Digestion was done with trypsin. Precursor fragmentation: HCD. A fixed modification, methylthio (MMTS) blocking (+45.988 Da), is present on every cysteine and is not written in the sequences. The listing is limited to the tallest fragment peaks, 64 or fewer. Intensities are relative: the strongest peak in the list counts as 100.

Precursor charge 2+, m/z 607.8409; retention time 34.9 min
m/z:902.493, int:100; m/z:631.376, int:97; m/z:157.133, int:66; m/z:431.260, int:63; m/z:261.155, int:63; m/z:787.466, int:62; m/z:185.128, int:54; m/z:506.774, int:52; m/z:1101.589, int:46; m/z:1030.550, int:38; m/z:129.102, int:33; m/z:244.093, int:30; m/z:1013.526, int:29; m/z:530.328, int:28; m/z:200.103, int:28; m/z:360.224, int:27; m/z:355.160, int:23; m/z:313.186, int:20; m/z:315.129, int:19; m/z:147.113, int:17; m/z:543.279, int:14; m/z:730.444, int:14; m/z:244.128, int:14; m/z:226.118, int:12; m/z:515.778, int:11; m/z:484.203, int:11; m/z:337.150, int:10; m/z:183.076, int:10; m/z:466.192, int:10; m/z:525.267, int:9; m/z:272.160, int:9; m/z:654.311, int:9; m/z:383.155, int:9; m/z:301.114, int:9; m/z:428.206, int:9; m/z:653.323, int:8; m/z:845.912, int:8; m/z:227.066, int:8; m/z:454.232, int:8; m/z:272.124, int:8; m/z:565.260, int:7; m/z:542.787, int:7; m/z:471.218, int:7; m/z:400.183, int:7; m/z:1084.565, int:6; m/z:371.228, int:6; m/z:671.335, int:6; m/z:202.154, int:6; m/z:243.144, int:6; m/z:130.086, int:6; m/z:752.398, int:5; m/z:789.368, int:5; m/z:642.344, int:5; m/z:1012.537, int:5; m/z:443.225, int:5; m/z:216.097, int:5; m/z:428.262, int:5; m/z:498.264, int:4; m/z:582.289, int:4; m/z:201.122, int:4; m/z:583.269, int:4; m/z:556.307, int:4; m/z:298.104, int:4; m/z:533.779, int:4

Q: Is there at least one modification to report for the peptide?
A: No, there is none to report.

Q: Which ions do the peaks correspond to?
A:
147.113  y1 +K
261.155  y2 +N
360.224  y3 +V
431.260  y4 +A
530.328  y5 +V
631.376  y6 +T
730.444  y7 +V
787.466  y8 +G
902.493  y9 +D
1030.550  y10 +Q
515.778  y10^2
1101.589  y11 +A
185.128  b2 +IA
313.186  b3 +Q
129.102  y1-H2O
130.086  y1-NH3
243.144  y2-H2O
244.128  y2-NH3
1012.537  y10-H2O
1013.526  y10-NH3
506.774  y10-H2O^2
1084.565  y11-NH3
542.787  y11-NH3^2
157.133  a2
200.103  int(AQ)
201.122  int(VT)
216.097  int(QD-CO)
244.093  int(QD)
272.124  int(DGV)
272.160  int(TVA)
301.114  int(QDG)
315.129  int(AQD)
371.228  int(VTVA)
400.183  int(QDGV)

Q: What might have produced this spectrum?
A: {"IAQDGVTVAVNK": "high, 99%"}